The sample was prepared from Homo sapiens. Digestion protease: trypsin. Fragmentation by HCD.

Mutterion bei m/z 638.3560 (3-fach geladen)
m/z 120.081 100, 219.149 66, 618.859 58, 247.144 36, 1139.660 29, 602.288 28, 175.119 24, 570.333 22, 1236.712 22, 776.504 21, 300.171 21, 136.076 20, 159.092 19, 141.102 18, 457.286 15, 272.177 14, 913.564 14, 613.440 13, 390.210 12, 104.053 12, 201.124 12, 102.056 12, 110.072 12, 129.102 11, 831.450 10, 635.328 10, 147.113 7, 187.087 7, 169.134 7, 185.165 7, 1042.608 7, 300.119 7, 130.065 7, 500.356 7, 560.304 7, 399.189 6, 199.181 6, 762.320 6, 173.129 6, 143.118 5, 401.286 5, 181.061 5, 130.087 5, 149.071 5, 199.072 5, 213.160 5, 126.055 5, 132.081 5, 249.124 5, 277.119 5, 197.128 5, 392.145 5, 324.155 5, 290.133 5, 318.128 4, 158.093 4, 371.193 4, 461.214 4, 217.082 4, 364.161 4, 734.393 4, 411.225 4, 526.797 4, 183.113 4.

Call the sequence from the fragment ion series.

For the precursor at m/z 638.3560 in charge state 3+, the neutral mass is 1912.046 Da.

The y-ion series, read from the C-terminus, with a start of 19.018 (water plus a proton):
y1 175.119: +156.101 = R
y3 401.286: +226.167 = tentatively L/I + L/I
y4 500.356: +99.070 = V
y5 613.440: +113.084 = L/I
y6 776.504: +163.064 = Y
y7 913.564: +137.060 = H
y8 1042.608: +129.044 = E
y9 1139.660: +97.052 = P
y10 1236.712: +97.052 = P
Subtract the last y ion from the whole peptide (MH+): 676.34 = a gap (residues unknown)

Combined: [gap 676.34]PPEHYLV[gap 226.167]R. These steps give only the mass of each gap. Any L could be I.

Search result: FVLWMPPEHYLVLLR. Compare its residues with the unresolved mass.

- FVLWM: calculated 676.341, observed 676.34
- LL: calculated 226.168, observed 226.167
Whole peptide: calculated 1912.043 Da, measured 1912.046.

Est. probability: 0.99
Fragment ions:
ion	m/z
y1 +R	175.119
y3 +LL	401.286
y4 +V	500.356
y5 +L	613.440
y6 +Y	776.504
y7 +H	913.564
y7(2+)	457.286
y8 +E	1042.608
y9 +P	1139.660
y9(2+)	570.333
y10 +P	1236.712
y10(2+)	618.859
b2 +FV	247.144
y1-17	158.093
a2	219.149
internal-VL-28	185.165
internal-VL	213.160
internal-LW-28	272.177
internal-WM-28	290.133
internal-LW	300.171
internal-WM	318.128
internal-PPE	324.155
internal-PEH	364.161
internal-PPEH	461.214
imm E	102.056
imm M	104.053
imm H	110.072
imm F	120.081
imm Y	136.076
imm W	159.092